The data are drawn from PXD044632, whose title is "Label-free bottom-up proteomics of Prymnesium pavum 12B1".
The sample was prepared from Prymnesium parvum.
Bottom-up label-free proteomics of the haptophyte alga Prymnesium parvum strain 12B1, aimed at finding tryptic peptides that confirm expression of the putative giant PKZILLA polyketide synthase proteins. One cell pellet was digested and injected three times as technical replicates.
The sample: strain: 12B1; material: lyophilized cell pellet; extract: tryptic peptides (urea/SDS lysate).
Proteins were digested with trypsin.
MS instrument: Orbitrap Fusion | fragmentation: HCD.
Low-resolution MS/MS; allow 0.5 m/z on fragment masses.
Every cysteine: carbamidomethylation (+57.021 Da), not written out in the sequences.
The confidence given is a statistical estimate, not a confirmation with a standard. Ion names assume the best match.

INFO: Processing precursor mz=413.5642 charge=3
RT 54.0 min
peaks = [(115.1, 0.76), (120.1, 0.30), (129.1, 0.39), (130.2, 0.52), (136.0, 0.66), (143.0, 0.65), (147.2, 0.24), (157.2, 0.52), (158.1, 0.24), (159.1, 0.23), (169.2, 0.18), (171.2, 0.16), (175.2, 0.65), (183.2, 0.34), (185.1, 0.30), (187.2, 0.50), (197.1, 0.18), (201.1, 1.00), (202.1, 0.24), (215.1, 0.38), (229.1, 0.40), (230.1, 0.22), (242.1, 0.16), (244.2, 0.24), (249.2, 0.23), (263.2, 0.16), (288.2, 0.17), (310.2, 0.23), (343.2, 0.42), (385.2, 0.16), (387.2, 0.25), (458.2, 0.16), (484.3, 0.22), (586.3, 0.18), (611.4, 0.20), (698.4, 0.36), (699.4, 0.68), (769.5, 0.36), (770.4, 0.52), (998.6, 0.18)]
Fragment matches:
115.1,a2
143.0,b2
157.2,y1-H2O
175.2,y1
242.1,b3
288.2,y2
385.2,y7++
387.2,y3
611.4,y5
698.4,y6
769.5,y7
What it could be:
#1 AAVDLASSHVLR, secure
Mods: none
Formula: C53H91N17O17
Calculated mass: 1237.6779 Da
Mass error: -5.7 ppm
Matched intensity: 31%
Bond coverage: 8 of 11
Protein: Copper transporter (AB1Y20_010997, A0AB34ILN1)
Organism: Prymnesium parvum
Residues the ladder does not order: D4-L5, S8-H9